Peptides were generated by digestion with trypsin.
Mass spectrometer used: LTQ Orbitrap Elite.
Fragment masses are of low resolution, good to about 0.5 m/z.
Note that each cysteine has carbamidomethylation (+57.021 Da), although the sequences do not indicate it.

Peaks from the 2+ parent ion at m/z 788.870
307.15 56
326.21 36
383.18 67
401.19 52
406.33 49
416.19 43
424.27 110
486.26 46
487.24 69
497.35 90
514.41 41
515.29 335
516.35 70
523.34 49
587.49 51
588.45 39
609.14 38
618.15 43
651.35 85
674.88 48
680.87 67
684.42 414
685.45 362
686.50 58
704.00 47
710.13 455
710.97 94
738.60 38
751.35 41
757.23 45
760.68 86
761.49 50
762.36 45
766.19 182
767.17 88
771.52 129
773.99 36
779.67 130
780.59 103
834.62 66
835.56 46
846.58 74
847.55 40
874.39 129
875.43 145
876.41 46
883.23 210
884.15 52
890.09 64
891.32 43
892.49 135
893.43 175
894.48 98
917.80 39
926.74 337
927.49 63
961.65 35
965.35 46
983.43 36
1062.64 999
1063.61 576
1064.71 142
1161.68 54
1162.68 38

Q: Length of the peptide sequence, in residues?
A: Length: 13 residues.

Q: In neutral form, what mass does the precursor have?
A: 1575.725 Da, found by subtracting 1.00728 from the m/z and multiplying the difference by 2.

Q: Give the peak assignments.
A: 523.34 y4; 651.35 y5; 779.67 y6; 1062.64 y8; 1161.68 y9; 710.13 y11++; 738.60 y12++; 416.19 b4; 515.29 b5; 926.74 b8; 497.35 b5-H2O; 487.24 a5; 516.35 b5 isotope; 1063.61 y8 isotope; 1162.68 y9 isotope

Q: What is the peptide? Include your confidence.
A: TGPCVPWQQNYAR
How sure: near certain, 99%

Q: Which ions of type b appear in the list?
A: b4, b5 and b8.

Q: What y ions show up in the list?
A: y4, y5, y6, y8, y9, y11 and y12.

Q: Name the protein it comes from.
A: Phytanoyl-CoA dioxygenase (Tb09.160.5320, Q38EL9), residues 186 to 198.